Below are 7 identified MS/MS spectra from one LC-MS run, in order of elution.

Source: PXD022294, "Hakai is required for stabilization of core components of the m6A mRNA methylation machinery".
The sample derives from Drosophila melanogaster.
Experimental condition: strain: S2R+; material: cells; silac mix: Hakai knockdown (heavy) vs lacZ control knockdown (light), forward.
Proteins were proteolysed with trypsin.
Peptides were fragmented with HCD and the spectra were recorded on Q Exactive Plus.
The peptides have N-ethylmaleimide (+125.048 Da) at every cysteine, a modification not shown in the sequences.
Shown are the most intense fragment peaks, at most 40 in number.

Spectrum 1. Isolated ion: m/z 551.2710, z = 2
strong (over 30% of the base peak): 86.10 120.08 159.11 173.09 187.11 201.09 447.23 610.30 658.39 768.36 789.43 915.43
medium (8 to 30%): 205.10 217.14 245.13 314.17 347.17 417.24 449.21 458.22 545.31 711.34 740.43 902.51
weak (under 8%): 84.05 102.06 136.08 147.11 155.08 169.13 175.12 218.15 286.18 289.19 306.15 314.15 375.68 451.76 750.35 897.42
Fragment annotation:
| m/z | ion |
|---|---|
| 175.12 | y1 +R |
| 447.23 | y4 +GSQ |
| 610.30 | y5 +Y |
| 711.34 | y6 +T |
| 768.36 | y7 +G |
| 915.43 | y8 +F |
| 458.22 | y8++ |
| 187.11 | b2 +SV |
| 347.17 | y6-H2O++ |
| 750.35 | y7-H2O |
| 375.68 | y7-H2O++ |
| 897.42 | y8-H2O |
| 449.21 | y8-H2O++ |
| 159.11 | a2 |
| 205.10 | internal-FG |
| 306.15 | internal-FGT |
| 84.05 | Imm-Q-NH3 |
| 120.08 | Imm-F |
| 136.08 | Imm-Y |
Matches:
  SVFGTYGSQR (0.99)
Calculated mass: 1100.5251 Da; Share of listed intensity explained: 55%; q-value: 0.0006
Further peaks fit a co-eluting peptide: AEIMLQQAAK (2+), giving y1 147.11, b2 201.09, y2 218.15, y3 289.19, b3 314.17, y4 417.24, y5 545.31, y6 658.39, y7 789.43, y8 902.51

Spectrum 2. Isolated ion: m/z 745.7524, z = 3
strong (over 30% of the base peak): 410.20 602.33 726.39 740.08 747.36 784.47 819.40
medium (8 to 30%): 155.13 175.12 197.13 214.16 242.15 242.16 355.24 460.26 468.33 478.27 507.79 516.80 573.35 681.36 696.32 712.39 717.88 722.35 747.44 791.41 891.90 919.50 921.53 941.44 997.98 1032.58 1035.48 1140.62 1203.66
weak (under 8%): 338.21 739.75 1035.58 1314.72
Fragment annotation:
| m/z | ion |
|---|---|
| 175.12 | y1 +R |
| 784.47 | y7 |
| 921.53 | y8 +H |
| 1035.58 | y9 +N |
| 1203.66 | y11 +PA |
| 602.33 | y11++ |
| 791.41 | b7 |
| 919.50 | b8 +K |
| 1032.58 | b9 +L |
| 516.80 | b9++ |
| 1314.72 | b12 +PAN |
| 726.39 | b13++ +H |
| 507.79 | b9-H2O++ |
| 717.88 | b13-NH3++ |
| 739.75 | precursor-H2O+++ |
| 740.08 | precursor-NH3+++ |
| 197.13 | internal-PV |
Matches:
  (-17.03)-QPRPVTEKLPANHPLLTGQR (0.90)
Calculated mass: 2234.2284 Da; Share of listed intensity explained: 50%; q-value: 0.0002

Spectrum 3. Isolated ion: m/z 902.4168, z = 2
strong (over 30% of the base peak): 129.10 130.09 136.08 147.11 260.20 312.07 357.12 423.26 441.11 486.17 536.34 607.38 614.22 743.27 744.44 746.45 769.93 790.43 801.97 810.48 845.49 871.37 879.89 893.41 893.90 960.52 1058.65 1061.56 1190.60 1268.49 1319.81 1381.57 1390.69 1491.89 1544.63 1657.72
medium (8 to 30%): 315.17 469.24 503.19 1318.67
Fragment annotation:
| m/z | ion |
|---|---|
| 147.11 | y1 +K |
| 260.20 | y2 +I |
| 423.26 | y3 +Y |
| 536.34 | y4 +L |
| 607.38 | y5 +A |
| 744.44 | y6 +H |
| 845.49 | y7 +T |
| 960.52 | y8 +D |
| 1061.56 | y9 +T |
| 1190.60 | y10 +E |
| 1318.67 | y11 +Q |
| 357.12 | b2 +CQ |
| 486.17 | b3 +E |
| 614.22 | b4 +Q |
| 743.27 | b5 +E |
| 1268.49 | b10 |
| 1381.57 | b11 +L |
| 1544.63 | b12 +Y |
| 1657.72 | b13 +I |
| 129.10 | y1-H2O |
| 130.09 | y1-NH3 |
| 893.41 | precursor-H2O++ |
| 893.90 | precursor-NH3++ |
| 136.08 | Imm-Y |
Matches:
  CQEQETDTHALYIK (0.99)
Calculated mass: 1802.8145 Da; Share of listed intensity explained: 63%; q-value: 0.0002

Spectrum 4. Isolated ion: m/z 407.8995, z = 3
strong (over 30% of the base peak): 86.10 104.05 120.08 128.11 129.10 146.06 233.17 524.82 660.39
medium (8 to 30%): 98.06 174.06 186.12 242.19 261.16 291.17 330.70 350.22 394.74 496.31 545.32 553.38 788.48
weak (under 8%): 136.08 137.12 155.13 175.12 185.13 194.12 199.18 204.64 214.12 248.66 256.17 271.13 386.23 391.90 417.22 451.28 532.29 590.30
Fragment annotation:
| m/z | ion |
|---|---|
| 660.39 | y5 |
| 330.70 | y5++ |
| 788.48 | y6 +K |
| 394.74 | y6++ |
| 451.28 | y7++ +L |
| 524.82 | y8++ +F |
| 350.22 | y8+++ |
| 174.06 | b1 +(+42.01)-M |
| 129.10 | y1-H2O |
| 545.32 | y4-H2O |
| 386.23 | y6-NH3++ |
| 146.06 | a1 |
| 233.17 | internal-FL-CO |
| 242.19 | internal-LK |
| 261.16 | internal-FL |
| 417.22 | internal-PYR |
| 86.10 | Imm-L/I |
| 104.05 | Imm-M |
| 120.08 | Imm-F |
| 136.08 | Imm-Y |
Matches:
  (+42.01)-MFLKPYRPK (0.99)
Calculated mass: 1220.6740 Da; Share of listed intensity explained: 77%; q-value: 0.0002

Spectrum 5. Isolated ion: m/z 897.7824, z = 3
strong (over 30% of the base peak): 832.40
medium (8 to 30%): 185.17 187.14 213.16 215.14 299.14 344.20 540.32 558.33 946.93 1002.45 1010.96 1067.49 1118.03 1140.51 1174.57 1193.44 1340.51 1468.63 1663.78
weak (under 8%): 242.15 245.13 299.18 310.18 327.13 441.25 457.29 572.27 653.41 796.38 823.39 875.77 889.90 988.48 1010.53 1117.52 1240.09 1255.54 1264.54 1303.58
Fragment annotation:
| m/z | ion |
|---|---|
| 310.18 | y2 +YK |
| 796.38 | y6 |
| 1140.51 | y10 |
| 1255.54 | y11 +D |
| 1663.78 | y15 |
| 832.40 | y15++ |
| 889.90 | y16++ +D |
| 946.93 | y17++ +N |
| 1010.96 | y18++ +Q |
| 1067.49 | y19++ +L |
| 1118.03 | y20++ +T |
| 1174.57 | y21++ +L |
| 1240.09 | y22++ +M |
| 213.16 | b2 +VL |
| 344.20 | b3 +M |
| 457.29 | b4 +L |
| 558.33 | b5 +T |
| 823.39 | y15-H2O++ |
| 1002.45 | y18-NH3++ |
| 540.32 | b5-H2O |
| 653.41 | b6-H2O |
| 1010.53 | b9-H2O |
| 185.17 | a2 |
| 187.14 | internal-LT-CO |
| 215.14 | internal-LT |
| 242.15 | internal-LQ |
| 245.13 | internal-LM |
Matches:
  VLMLTLQNDPPTLDTGADDKDQYK (0.99)
Calculated mass: 2690.3109 Da; Share of listed intensity explained: 81%; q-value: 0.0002

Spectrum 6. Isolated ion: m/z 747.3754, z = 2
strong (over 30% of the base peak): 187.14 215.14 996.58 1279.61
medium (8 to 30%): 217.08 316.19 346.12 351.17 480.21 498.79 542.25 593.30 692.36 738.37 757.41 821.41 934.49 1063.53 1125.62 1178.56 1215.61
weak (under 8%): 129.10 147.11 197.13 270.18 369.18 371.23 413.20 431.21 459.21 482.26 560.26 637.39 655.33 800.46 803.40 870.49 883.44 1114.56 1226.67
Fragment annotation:
| m/z | ion |
|---|---|
| 147.11 | y1 +K |
| 351.17 | y3 +GM(+15.99) |
| 480.21 | y4 +E |
| 593.30 | y5 +I |
| 692.36 | y6 +V |
| 821.41 | y7 +E |
| 934.49 | y8 +L |
| 1063.53 | y9 +E |
| 1178.56 | y10 +D |
| 1279.61 | y11 +T |
| 215.14 | b2 +TL |
| 316.19 | b3 +T |
| 431.21 | b4 +D |
| 560.26 | b5 +E |
| 129.10 | y1-H2O |
| 757.41 | y7-CH4SO |
| 803.40 | y7-H2O |
| 870.49 | y8-CH4SO |
| 1114.56 | y10-CH4SO |
| 1215.61 | y11-CH4SO |
| 197.13 | b2-H2O |
| 413.20 | b4-H2O |
| 542.25 | b5-H2O |
| 655.33 | b6-H2O |
| 883.44 | b8-H2O |
| 187.14 | a2 |
| 738.37 | precursor-H2O++ |
| 217.08 | internal-TD |
| 346.12 | internal-TDE |
| 459.21 | internal-LTDE |
Matches:
  TLTDELEVIEGM(+15.99)K (0.99)
Calculated mass: 1492.7331 Da; Share of listed intensity explained: 80%; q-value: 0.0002

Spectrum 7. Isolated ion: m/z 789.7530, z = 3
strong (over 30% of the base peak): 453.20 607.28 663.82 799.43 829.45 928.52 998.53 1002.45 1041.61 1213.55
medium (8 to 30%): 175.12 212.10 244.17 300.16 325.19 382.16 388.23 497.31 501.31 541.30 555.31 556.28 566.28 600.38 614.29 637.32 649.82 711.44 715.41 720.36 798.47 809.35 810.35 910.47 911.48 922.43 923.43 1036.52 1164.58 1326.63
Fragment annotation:
| m/z | ion |
|---|---|
| 175.12 | y1 +R |
| 388.23 | y3 +NV |
| 501.31 | y4 +I |
| 600.38 | y5 +V |
| 715.41 | y6 +D |
| 829.45 | y7 +N |
| 928.52 | y8 +V |
| 1041.61 | y9 +L |
| 1002.45 | b9 |
| 1213.55 | b11 +PN |
| 607.28 | b11++ |
| 1326.63 | b12 +L |
| 663.82 | b12++ |
| 720.36 | b13++ +L |
| 212.10 | internal-PN |
| 325.19 | internal-PNL |
Matches:
  VSFTDHSIDPNLLVNDVINVR (0.99)
Calculated mass: 2366.2230 Da; Share of listed intensity explained: 53%; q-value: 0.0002
Further peaks fit a co-eluting peptide: IDAIQLIMDTETGR (2+), giving b3 300.16, b5 541.30, y7 809.35, y8 922.43